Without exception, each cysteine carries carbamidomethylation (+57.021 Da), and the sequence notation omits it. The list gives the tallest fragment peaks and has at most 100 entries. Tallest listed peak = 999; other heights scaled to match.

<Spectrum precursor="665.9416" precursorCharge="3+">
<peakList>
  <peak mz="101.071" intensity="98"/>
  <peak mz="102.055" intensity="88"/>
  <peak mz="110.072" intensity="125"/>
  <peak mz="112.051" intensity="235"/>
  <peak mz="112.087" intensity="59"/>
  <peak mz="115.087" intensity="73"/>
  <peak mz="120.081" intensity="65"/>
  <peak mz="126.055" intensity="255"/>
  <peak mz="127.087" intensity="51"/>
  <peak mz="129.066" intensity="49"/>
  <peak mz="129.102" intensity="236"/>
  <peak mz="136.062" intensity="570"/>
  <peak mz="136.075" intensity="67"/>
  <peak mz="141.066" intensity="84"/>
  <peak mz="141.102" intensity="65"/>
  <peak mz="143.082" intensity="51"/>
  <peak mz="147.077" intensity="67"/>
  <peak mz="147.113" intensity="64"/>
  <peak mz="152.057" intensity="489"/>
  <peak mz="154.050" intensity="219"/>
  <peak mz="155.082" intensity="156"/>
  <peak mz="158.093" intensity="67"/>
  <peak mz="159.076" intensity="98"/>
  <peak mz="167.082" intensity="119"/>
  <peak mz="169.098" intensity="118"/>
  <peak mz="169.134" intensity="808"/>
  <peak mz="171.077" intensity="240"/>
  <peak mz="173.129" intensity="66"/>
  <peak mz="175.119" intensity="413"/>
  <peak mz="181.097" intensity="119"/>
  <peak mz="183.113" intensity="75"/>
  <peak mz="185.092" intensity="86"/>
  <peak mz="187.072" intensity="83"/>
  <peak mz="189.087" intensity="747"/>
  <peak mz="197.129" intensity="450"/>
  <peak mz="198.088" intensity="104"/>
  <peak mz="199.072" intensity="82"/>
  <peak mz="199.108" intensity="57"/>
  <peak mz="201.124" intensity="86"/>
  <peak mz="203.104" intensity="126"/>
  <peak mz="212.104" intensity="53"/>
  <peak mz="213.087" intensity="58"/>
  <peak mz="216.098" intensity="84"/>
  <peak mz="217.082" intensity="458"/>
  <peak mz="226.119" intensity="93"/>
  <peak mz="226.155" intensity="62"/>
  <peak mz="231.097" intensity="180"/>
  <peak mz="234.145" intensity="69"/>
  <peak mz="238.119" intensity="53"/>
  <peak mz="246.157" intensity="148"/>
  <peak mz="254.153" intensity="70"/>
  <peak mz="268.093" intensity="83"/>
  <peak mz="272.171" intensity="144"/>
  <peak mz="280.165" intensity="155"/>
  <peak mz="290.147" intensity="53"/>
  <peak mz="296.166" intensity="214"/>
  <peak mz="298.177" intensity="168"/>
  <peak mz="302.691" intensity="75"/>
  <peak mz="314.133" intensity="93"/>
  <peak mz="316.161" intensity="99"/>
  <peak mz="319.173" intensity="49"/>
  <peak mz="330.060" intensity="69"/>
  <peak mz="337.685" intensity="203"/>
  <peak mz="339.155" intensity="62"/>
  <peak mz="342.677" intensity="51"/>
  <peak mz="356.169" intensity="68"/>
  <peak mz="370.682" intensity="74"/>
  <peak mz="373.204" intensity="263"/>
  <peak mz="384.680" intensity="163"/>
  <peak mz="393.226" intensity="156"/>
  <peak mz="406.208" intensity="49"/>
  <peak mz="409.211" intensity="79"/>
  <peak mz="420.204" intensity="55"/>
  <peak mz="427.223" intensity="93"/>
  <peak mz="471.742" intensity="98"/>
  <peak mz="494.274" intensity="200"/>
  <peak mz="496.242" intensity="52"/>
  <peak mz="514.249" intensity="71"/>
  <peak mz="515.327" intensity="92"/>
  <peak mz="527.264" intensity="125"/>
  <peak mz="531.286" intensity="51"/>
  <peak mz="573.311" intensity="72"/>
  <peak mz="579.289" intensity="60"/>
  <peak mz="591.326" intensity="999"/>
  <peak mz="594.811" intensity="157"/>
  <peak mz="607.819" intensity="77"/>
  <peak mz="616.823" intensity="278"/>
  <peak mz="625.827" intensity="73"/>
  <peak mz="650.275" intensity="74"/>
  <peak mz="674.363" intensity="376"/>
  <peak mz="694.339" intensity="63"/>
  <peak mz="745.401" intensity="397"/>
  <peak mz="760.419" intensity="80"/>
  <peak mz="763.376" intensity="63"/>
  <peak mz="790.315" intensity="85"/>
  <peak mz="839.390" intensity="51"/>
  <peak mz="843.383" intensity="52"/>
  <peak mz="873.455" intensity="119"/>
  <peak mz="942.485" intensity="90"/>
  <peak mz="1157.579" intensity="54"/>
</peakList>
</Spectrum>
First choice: SEPVTESQS(+79.97)GAAT(+79.97)PTFAR, 60% or SEPVTES(+79.97)QSGAAT(+79.97)PTFAR, 35%
Neutral mass: 1994.803 Da
Ions assigned (best match): y5 591.326, a2 189.087, b2 217.082, y1 175.119, y7-H3PO4 745.401, y6-H3PO4 674.363, y7-H3PO4^2 373.204, y5^2 296.166, y6-H3PO4^2 337.685, y4 494.274, int PVT 298.177, y3 393.226, int PVT-H2O 280.165, y2 246.157, y9-H3PO4 873.455, Q immonium 101.071, int EPVT 427.223, b3 314.133, E immonium 102.055, b2-H2O 199.072, y5-H2O 573.311, b5 514.249, y1-NH3 158.093, F immonium 120.081, R-NH3 immonium 112.087, b5-H2O 496.242, y7 843.383

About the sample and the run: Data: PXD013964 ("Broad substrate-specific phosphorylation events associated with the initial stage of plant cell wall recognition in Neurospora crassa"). Sample: Neurospora crassa. Recorded for this sample: strain: FGSC 2489; genotype: wild type; medium: Vogel's salts, pre-grown on 2% sucrose; treatment: no carbon; time: 1 hour; extract: IMAC phosphopeptide enrichment. What were the spectra measured on? Q Exactive.